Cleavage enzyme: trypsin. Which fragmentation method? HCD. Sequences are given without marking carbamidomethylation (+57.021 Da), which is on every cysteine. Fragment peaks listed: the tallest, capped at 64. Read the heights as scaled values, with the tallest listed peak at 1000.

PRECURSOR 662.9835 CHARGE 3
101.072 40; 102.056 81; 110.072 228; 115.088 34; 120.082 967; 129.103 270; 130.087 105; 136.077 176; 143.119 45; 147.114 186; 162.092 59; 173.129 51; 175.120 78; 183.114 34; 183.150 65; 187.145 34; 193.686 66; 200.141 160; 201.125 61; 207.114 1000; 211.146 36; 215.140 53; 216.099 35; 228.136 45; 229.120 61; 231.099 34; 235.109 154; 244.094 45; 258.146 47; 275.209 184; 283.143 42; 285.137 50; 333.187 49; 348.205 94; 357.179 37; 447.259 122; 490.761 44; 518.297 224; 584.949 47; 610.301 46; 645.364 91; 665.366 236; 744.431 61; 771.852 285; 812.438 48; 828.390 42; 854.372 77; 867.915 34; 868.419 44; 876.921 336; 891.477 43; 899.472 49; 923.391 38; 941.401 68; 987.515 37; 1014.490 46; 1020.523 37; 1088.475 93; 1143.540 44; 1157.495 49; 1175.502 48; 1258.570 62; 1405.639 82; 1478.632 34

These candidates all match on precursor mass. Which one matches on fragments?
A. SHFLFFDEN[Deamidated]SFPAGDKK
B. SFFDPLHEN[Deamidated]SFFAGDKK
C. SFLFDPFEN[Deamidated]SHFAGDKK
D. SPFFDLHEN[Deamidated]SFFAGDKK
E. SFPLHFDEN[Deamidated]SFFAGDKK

E

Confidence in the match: 99%
Fragment matches:
102.056	imm. E
110.072	imm. H
120.082	imm. F
129.103	y1-H2O
130.087	y1-NH3
147.114	y1
183.150	PL-CO internal
207.114	a2
211.146	PL internal
235.109	b2
244.094	AGD internal
275.209	y2
285.137	HF internal
333.187	y6²⁺
348.205	PLH internal
447.259	y4
518.297	y5
584.949	y15³⁺
610.301	PLHFD internal
665.366	y6
771.852	y13²⁺
812.438	y7
828.390	y14²⁺
867.915	y15-H2O²⁺
868.419	y15-H2O²⁺+i
876.921	y15²⁺
899.472	y8
1014.490	y9
1088.475	b9
1143.540	y10
1157.495	b10-H2O
1175.502	b10
1258.570	y11
1405.639	y12